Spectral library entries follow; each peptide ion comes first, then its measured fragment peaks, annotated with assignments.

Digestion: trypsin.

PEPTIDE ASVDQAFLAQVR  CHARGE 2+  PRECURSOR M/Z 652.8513
(103.127 28)
(110.070 48)
(116.070 45)
(120.081 126) "immonium F"
(129.101 519)
(133.061 30)
(136.076 86)
(143.084 76)
(147.106 91)
(156.140 97)
(159.090 200)
(169.116 26)
(171.115 62)
(174.158 268)
(175.112 92)
(179.106 48)
(187.108 65)
(189.087 29)
(199.154 66)
(201.135 50)
(215.114 68)
(227.134 64)
(230.096 50)
(240.135 148) "b3-H2O"
(244.098 130)
(260.198 31)
(261.153 54)
(274.186 53) "y2"
(302.136 43) "internal SVD"
(315.130 69) "internal DQA"
(343.161 32) "internal VDQ"
(373.172 74) "b4"
(390.198 36)
(402.246 88) "y3"
(410.157 31)
(422.216 33)
(451.252 91)
(469.260 173)
(473.278 287) "y4"
(479.243 215)
(483.221 58) "b5-H2O"
(487.268 148)
(497.254 623)
(498.775 35)
(507.234 145)
(515.264 713)
(525.248 725)
(532.265 274)
(543.259 999)
(550.274 59)
(553.240 192)
(556.789 63)
(561.269 703)
(571.252 358)
(578.265 115)
(586.368 336) "y5"
(589.262 393)
(598.292 61)
(607.273 136)
(674.368 90)
(733.435 759) "y6"
(750.381 42)
(787.457 127)
(804.474 668) "y7"
(851.424 70)
(914.522 64)
(915.510 143) "y8-NH3"
(932.532 356) "y8"
(1024.526 128)
(1030.530 85) "y9-NH3"
(1047.558 632) "y9"
(1055.534 54)
(1069.482 91)
(1130.583 131) "b11"
(1146.625 57) "y10"
(1148.587 130)
(1158.581 68)
(1166.603 66)
(1175.489 170)
(1211.523 91)
(1222.592 117)
(1240.602 82)
(1250.589 155)
(1268.583 234)
(1286.608 122)
Probability correct: 99%

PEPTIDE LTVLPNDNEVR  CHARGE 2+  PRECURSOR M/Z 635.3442
(110.071 17)
(116.071 13)
(120.081 21)
(129.097 131)
(142.120 16)
(147.110 34)
(156.125 12)
(171.102 18)
(175.118 27) "y1"
(185.150 42)
(187.142 59) "a2"
(197.128 113) "b2-H2O"
(201.113 40)
(213.126 24)
(215.136 83) "b2"
(217.130 116)
(242.145 13)
(245.127 107)
(251.174 17)
(259.078 29)
(263.138 14)
(271.144 12)
(274.188 34) "y2"
(277.088 64)
(296.197 275) "b3-H2O"
(300.128 14)
(314.208 47) "b3"
(356.128 17)
(360.195 68)
(362.254 11)
(465.198 20)
(493.219 16)
(517.273 64) "y4"
(746.343 55) "y6"
(826.367 46) "y7-NH3"
(843.396 999) "y7"
(852.476 25)
(856.404 18)
(956.479 175) "y8"
(1055.547 120) "y9"
Probability correct: 99%

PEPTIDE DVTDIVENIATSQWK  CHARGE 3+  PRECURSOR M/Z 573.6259
(102.055 155) "immonium E"
(110.071 97)
(116.071 60)
(120.081 568)
(123.081 41)
(127.086 69)
(129.101 202) "y1-H2O"
(130.081 56)
(136.076 90)
(140.107 62)
(143.094 95)
(149.097 50)
(159.087 55)
(163.075 54)
(166.087 54)
(170.119 178)
(173.118 124)
(174.169 50)
(177.091 67)
(187.108 999) "a2"
(199.142 97)
(201.124 188)
(201.135 53)
(217.081 134)
(229.117 77)
(233.129 46)
(241.119 47)
(244.092 80)
(261.134 189)
(263.137 64)
(293.196 173)
(307.238 140)
(316.152 69) "b3"
(330.168 144) "internal TDI"
(333.191 165) "y2"
(357.182 49)
(374.207 95)
(399.216 52)
(401.240 59)
(411.222 92)
(417.237 55) "y7^2"
(429.230 210)
(431.176 187) "b4"
(435.255 67)
(445.225 235)
(458.250 356)
(463.238 164)
(466.285 156)
(469.383 62)
(473.218 268)
(475.233 277)
(481.255 203)
(485.219 63)
(491.232 242)
(493.232 109)
(499.254 186)
(503.225 204) "internal TSQW"
(509.244 198)
(520.228 237)
(527.263 229)
(544.267 145) "b5"
(548.285 226) "y4"
(551.284 67)
(555.260 196)
(643.285 254)
(649.332 521) "y5"
(720.367 693) "y6"
Probability correct: 99%

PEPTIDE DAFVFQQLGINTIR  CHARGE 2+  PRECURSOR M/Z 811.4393
(101.071 29) "immonium Q"
(105.238 17)
(110.071 25)
(120.080 639) "immonium F"
(129.102 190)
(143.088 44)
(156.150 37)
(159.077 48) "a2"
(174.157 122)
(175.111 58)
(185.164 26)
(187.071 107) "b2"
(212.104 22)
(215.140 32)
(219.143 113)
(245.095 20)
(247.144 50)
(257.125 24)
(276.133 75)
(289.118 136)
(334.142 640) "b3"
(362.173 25)
(389.251 35) "y3"
(404.194 55) "internal FQQ"
(433.210 159) "b4"
(503.296 143) "y4"
(599.333 44)
(609.307 57)
(616.371 76) "y5"
(619.297 81)
(627.326 145)
(630.299 86)
(637.303 130)
(645.338 180)
(648.303 117)
(655.319 264)
(658.287 103)
(663.353 126)
(665.299 160)
(673.388 417)
(676.300 180)
(683.315 266)
(691.344 367)
(694.296 133)
(701.328 428)
(704.297 365)
(707.346 39)
(709.354 89)
(711.317 128)
(719.344 512)
(722.294 131)
(729.325 239)
(737.349 321)
(747.348 431)
(757.333 96)
(765.355 492)
(775.383 129)
(783.365 124)
(786.482 361) "y7"
(793.325 320)
(914.542 414) "y8"
(1042.603 505) "y9"
(1154.632 68)
(1189.670 999) "y10"
(1288.724 153) "y11"
(1293.571 62)
Probability correct: 99%

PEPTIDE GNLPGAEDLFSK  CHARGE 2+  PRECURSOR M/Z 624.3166
(110.071 50)
(116.070 54)
(120.081 123) "immonium F"
(127.058 71)
(129.102 253) "y1-H2O"
(136.075 107)
(138.055 20)
(144.077 20) "a2"
(147.110 68) "y1"
(155.059 142)
(157.127 32)
(159.090 76)
(169.133 16)
(172.072 400) "b2"
(174.161 90)
(183.138 33)
(185.129 37)
(187.098 14)
(197.128 16)
(201.134 17)
(203.103 16)
(211.144 17) "internal LP"
(213.123 250)
(217.111 15)
(219.080 24)
(226.126 42)
(229.131 19)
(234.144 60) "y2"
(240.134 40)
(244.156 64)
(257.161 27) "a3"
(278.150 19)
(285.157 39) "b3"
(296.171 24)
(299.170 19)
(345.153 12)
(355.161 55) "internal PGAE"
(362.187 26)
(381.214 42) "y3"
(395.230 14)
(397.165 20)
(416.239 14)
(424.180 38)
(452.177 37)
(470.189 73) "internal PGAED"
(473.233 18) "y9-H2O^2"
(489.767 26)
(497.263 47)
(514.256 28)
(532.262 29)
(533.769 30)
(542.259 41)
(560.258 38)
(573.315 19)
(579.294 30)
(583.275 32) "internal PGAEDL"
(606.262 29)
(609.329 41) "y5"
(632.297 24)
(680.304 17)
(702.345 27)
(708.295 76)
(730.338 58)
(738.371 49) "y6"
(759.346 27)
(790.392 23)
(793.381 36)
(809.403 60) "y7"
(817.375 25)
(821.379 50)
(838.389 41)
(866.426 240) "y8"
(894.430 28)
(922.442 34)
(945.462 30) "y9-H2O"
(948.461 28)
(963.479 999) "y9"
(969.471 64)
(985.466 51)
(987.593 63)
(1023.530 37)
(1049.509 42)
(1076.553 27) "y10"
(1175.515 35)
(1555.756 29)
Probability correct: 99%

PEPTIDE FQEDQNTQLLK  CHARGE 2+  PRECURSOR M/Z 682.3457
(101.071 37) "immonium Q"
(110.071 17)
(120.081 999) "immonium F"
(129.100 132) "y1-H2O"
(130.082 56)
(147.111 165) "y1"
(165.102 427)
(175.119 26)
(186.091 20)
(242.104 72)
(244.093 27) "internal DQ"
(248.140 23) "a2"
(260.200 92) "y2"
(276.134 276) "b2"
(305.161 19)
(344.167 31)
(373.249 106)
(405.176 41) "b3"
(501.338 62) "y4"
(602.398 85) "y5"
(638.308 31)
(699.295 55)
(716.419 136) "y6"
(811.354 51)
(827.465 80) "y7-NH3"
(844.491 117) "y7"
(940.416 40)
(942.486 31) "y8-NH3"
(959.515 247) "y8"
(1070.551 117) "y9-H2O"
(1088.557 585) "y9"
(1181.590 28)
(1198.605 137) "y10-H2O"
(1199.592 127) "b10-H2O"
(1216.604 26) "y10"
(1328.642 76)
Probability correct: 99%